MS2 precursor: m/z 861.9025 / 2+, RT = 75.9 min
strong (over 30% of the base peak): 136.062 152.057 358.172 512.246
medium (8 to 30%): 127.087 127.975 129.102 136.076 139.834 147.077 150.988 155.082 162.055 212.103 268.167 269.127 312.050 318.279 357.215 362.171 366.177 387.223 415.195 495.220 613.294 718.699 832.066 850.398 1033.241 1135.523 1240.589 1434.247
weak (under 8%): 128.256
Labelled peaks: 127.087 PG-CO internal | 136.076 Imm-Y | 147.077 y1 | 155.082 PG internal | 212.103 NP internal | 269.127 GPN internal | 357.215 b3 | 358.172 y3 | 362.171 PYT internal | 366.177 PGPN internal | 415.195 y4 | 495.220 y5-NH3 | 512.246 y5 | 613.294 y6 | 850.398 b7
Top hit: EKVEYSNPYTPGPNQ
Confidence: high
Chemical formula: C76H111N19O27; Matched intensity: 57%; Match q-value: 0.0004; Protein: Conidial surface nicotinamide adenine dinucleotide glycohydrolase nadA (nadA, Q4WL81); Residues: 220-234; Precursor neutral mass: 1721.790 Da; Specificity: one end was not made by the enzyme; Stretches of unproven order: E1-V3, E4-N7, P8-Y9, P13-N14

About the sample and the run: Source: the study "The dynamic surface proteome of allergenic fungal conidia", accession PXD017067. Recorded for this sample: strain: CEA10; material: resting conidia. The digesting enzyme was trypsin. MS used: Q Exactive.